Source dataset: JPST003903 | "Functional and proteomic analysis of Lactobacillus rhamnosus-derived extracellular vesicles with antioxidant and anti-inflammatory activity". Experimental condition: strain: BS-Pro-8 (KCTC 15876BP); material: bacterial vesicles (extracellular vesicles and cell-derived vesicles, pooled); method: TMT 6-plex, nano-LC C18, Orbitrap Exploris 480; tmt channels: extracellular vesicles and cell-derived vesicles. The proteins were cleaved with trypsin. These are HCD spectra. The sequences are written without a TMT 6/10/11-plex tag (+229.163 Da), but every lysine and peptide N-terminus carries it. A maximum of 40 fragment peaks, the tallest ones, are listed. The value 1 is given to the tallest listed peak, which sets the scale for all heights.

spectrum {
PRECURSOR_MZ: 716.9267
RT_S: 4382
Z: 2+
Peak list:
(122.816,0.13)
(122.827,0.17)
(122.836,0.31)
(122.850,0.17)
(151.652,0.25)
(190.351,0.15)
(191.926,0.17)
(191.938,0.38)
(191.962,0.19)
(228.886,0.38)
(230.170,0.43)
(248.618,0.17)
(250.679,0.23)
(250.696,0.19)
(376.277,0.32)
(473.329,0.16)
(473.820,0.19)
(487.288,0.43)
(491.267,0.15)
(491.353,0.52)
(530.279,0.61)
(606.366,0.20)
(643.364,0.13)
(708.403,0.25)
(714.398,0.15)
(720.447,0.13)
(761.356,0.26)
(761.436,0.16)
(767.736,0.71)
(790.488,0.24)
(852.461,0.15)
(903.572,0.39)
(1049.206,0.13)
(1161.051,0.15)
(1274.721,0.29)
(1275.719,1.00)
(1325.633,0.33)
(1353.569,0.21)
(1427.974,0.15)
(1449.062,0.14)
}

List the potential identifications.
GQDIALTEK
Estimated confidence: 0.99

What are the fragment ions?
b3 530.28
cleaved tag 230.17
y6 903.57
y1 376.28
y5 790.49
y3 606.37
b5 714.40
b4 643.36

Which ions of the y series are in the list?
y1, y3, y5 and y6.

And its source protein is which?
Mrr restriction system protein (BWR10_09350, A0A508YZ38), residues 83 to 91 (shared; other genes: 1).